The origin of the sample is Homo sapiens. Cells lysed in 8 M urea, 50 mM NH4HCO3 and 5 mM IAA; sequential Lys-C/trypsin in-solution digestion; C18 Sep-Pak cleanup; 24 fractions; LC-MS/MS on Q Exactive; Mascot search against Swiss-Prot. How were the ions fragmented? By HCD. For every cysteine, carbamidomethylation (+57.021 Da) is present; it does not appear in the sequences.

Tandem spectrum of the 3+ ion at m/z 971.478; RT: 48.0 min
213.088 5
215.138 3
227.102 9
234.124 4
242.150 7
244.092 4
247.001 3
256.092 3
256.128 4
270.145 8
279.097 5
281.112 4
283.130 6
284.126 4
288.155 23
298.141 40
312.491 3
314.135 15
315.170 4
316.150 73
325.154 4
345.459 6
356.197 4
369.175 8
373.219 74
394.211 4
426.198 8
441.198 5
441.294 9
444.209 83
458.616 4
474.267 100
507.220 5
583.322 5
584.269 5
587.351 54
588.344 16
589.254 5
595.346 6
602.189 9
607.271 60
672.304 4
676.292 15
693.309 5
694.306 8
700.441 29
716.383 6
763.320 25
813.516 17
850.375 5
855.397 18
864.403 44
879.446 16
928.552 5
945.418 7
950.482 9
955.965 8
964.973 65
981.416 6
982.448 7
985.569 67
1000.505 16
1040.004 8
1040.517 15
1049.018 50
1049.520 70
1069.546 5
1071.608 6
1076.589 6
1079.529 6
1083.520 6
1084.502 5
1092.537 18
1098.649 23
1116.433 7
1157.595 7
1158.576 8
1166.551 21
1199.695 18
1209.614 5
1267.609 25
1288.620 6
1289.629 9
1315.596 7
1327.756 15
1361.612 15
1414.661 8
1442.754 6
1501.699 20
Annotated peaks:
| m/z | ion |
|---|---|
| 716.383 | y5 |
| 879.446 | y6 |
| 950.482 | y7 |
| 1079.529 | y8 |
| 1166.551 | y9 |
| 1267.609 | y10 |
| 1414.661 | y11 |
| 1501.699 | y12 |
| 864.403 | y14++ |
| 1049.520 | y17++ |
| 855.397 | y14-H2O++ |
| 1040.517 | y17-H2O++ |
Candidate peptides:
1. QWGVFVPRDVPESFTSEAYQWLNR selected as M+1: 0.90
Molecular formula: C135H191N35O38 | Share of listed intensity explained: 17% | Cleavages seen: 10 of 23 | From protein: WD repeat-containing protein 75 (WDR75, Q8IWA0) | Protein positions: 630-653 | Protein's organism: Homo sapiens